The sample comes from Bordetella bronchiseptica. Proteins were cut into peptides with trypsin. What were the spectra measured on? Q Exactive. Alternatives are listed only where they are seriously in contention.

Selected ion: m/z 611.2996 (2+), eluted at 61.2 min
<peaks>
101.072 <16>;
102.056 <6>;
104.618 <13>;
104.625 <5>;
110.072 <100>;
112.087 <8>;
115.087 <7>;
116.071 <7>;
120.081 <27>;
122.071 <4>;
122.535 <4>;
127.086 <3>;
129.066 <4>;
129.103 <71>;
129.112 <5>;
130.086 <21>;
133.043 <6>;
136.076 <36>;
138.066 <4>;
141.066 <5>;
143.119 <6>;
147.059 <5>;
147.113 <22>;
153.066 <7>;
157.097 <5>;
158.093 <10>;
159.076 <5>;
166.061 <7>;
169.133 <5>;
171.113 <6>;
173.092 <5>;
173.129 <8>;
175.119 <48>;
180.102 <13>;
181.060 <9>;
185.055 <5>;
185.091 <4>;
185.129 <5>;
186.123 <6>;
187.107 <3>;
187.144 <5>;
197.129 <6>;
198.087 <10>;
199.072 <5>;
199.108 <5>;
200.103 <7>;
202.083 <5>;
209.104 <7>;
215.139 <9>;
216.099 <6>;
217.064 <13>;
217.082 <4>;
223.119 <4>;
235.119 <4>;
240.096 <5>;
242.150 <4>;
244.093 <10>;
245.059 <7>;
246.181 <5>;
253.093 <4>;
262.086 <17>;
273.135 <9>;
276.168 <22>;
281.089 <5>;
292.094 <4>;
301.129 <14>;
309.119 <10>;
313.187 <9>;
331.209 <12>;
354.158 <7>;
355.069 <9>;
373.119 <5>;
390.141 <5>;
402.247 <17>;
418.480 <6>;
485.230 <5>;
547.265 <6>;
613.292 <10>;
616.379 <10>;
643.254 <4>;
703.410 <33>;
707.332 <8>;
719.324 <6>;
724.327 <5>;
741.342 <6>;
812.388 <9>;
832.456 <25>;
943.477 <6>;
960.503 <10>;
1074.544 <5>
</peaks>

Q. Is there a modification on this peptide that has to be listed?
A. Yes, it carries oxidation on M1.

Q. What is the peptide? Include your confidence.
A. M[+15.9949]NQESTLAGVR
Conf.: secure

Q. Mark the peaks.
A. imm(Q) = 101.072 | imm(E) = 102.056 | imm(R-NH3) = 112.087 | imm(R) = 129.112 | y1-NH3 = 158.093 | y1 = 175.119 | b2-CH4SO = 198.087 | LAG internal = 242.150 | b2-NH3 = 245.059 | b2 = 262.086 | y3 = 331.209 | b3-NH3 = 373.119 | b3 = 390.141 | y4 = 402.247 | y6 = 616.379 | y7 = 703.410 | y8 = 832.456 | y9-NH3 = 943.477 | y9 = 960.503 | y10 = 1074.544

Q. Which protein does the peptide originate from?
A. CoA-transferase family III protein (L490_4401, A0ABR4RM51), residues 1 to 11.